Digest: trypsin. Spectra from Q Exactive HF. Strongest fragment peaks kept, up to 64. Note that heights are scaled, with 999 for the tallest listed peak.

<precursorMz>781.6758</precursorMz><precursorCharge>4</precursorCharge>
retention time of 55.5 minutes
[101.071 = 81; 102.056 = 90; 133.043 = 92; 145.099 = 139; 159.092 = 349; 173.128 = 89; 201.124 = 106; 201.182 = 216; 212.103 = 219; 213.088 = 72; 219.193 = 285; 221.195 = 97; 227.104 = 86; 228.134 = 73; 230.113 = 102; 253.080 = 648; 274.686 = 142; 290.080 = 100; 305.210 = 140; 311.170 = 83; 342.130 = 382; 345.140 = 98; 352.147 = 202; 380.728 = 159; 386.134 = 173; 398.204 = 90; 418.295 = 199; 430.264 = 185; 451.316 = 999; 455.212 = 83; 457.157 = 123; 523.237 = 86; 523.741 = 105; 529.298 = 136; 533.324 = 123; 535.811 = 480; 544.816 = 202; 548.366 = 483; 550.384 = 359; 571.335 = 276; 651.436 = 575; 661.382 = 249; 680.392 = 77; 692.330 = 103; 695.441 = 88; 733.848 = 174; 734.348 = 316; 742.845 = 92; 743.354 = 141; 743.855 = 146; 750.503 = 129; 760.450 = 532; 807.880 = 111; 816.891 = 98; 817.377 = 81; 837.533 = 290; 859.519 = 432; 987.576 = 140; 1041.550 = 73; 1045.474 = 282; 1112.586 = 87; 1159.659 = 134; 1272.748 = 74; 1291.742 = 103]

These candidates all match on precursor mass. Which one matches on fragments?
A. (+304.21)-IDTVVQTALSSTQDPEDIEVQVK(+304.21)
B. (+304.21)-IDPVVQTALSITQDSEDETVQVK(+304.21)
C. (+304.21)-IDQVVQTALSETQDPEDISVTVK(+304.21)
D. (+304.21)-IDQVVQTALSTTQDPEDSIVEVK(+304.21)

(+304.21)-IDQVVQTALSETQDPEDISVTVK(+304.21), labeled C. Matches (b and y ions) = 4 for A, 4 for B, 14 for C and 10 for D.

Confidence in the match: almost certain
Annotation:
mz,ion
451.316,y1
651.436,y3
760.450,b4
859.519,b5
342.130,internal DPE
550.384,y2
837.533,y5
661.382,b3
418.295,b1
987.576,b6
305.210,tag ion
1159.659,b8
750.503,y4
533.324,b2
457.157,internal DPED
1291.742,y9
345.140,internal TQD
102.056,imm(E)
455.212,internal PEDI
101.071,imm(Q)
1272.748,b9